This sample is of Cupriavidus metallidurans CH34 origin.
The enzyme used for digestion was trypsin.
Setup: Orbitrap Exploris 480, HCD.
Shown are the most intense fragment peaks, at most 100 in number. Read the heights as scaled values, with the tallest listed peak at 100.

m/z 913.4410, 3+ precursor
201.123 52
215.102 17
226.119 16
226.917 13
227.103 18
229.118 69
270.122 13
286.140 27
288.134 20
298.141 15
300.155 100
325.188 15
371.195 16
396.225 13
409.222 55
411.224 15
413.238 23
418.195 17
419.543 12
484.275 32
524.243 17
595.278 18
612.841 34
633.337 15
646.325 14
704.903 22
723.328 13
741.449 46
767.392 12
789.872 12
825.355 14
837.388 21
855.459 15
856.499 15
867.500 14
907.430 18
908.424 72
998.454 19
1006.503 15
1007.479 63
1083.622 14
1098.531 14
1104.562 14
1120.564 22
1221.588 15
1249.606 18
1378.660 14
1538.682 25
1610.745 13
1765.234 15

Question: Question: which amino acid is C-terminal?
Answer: Residue: arginine (R).

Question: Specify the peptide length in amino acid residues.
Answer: 26 residues.

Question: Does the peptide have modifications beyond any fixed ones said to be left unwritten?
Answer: Yes. Present: carbamidomethylation on C14 and deamidation on N23.

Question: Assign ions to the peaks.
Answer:
ion	m/z
y3 +SFR	409.222
y4 +N(+0.98)	524.243
y5 +A	595.278
y5++	298.141
y6 +Q	723.328
y7 +N	837.388
y8 +A	908.424
y9 +V	1007.479
y10 +I	1120.564
y11 +E	1249.606
y12 +E	1378.660
y13 +C(+57.02)	1538.682
b2 +DL	229.118
b3 +A	300.155
b4 +L	413.238
b5 +A	484.275
a2	201.123
parent-H2O+++	907.430
PGVA internal	325.188
PGVAA internal	396.225

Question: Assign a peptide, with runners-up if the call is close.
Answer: DLALAYSPGVAAAC(+57.02)EEIVANQAN(+0.98)SFR [confident]

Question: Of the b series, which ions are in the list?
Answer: b2, b3, b4 and b5.